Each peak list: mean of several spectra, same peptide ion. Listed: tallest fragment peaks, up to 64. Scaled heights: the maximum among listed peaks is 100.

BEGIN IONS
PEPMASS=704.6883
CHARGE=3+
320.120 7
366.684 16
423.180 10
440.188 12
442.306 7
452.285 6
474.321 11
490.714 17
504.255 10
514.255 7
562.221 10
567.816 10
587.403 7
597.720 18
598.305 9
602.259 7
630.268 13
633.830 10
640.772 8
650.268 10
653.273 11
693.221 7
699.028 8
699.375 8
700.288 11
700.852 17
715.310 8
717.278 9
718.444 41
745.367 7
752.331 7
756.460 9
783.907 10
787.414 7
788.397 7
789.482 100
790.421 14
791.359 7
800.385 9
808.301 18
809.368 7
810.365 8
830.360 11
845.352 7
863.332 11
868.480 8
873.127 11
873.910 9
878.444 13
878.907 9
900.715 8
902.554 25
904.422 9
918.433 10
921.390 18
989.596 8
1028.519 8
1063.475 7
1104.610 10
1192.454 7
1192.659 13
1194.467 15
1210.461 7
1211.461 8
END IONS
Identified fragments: y4 = 474.321; y5 = 587.403; y6 = 718.444; y7 = 789.482; y8 = 902.554; y9 = 989.596; y10 = 1104.610; b6 = 808.301; b7 = 921.390; b9^2+ = 562.221; b10 = 1210.461; b5-H2O = 630.268; b10-H2O = 1192.454; b11-H2O^2+ = 653.273; b10 13C = 1211.461
Proposed sequence: YPHSYC[Carbamidomethyl]ISDSIAMLTLLK
Match confidence: secure, 99%
Runners-up: n/a
Modifications: carbamidomethylation on C6
Explained intensity: 38%

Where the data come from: The sample derives from Zea mays. Fragmented by CID.